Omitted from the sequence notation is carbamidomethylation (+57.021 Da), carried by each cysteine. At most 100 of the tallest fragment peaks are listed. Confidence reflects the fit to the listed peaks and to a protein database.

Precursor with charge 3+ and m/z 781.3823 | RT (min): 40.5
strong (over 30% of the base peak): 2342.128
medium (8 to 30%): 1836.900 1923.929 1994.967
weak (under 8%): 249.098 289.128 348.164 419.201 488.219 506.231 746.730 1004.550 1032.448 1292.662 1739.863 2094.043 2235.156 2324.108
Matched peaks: 1004.550 y8, 1292.662 y10 +CK, 1739.863 y14, 1836.900 y15 +P, 1923.929 y16 +S, 1994.967 y17 +A, 2094.043 y18 +V, 249.098 b2 +(-17.03)-QH, 348.164 b3 +V, 419.201 b4 +A, 506.231 b5 +S, 488.219 b5-H2O, 1032.448 b10-H2O, 2342.128 p
Rank 1: (-17.03)-QHVASPTCSVCKPLYWNLAK, 0.90
Modifications: cyclisation to pyroglutamate on the N-terminus
Molecular formula: C105H160N28O29S2
Theoretical neutral mass: 2341.1347 Da
Precursor error: -4.1 ppm
Bonds covered: 7 of 19
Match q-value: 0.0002
Species: Mus musculus
Precursor neutral mass: 2341.125 Da

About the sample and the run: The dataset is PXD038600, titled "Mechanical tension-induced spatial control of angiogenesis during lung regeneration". The origin of the sample is Mus musculus. The study asks how altered mechanical forces after unilateral pneumonectomy spatially control blood vessel formation during mouse lung regrowth. Extracellular matrix was isolated from proximal and peripheral lung regions of sham-operated and pneumonectomy-treated mice (three each) and profiled by proteomics. Recorded for this sample: strain: C57BL/6; material: lung; extract: extracellular matrix. The peptides come from proteins digested with trypsin. The experiment used Q Exactive HF as its mass spectrometer.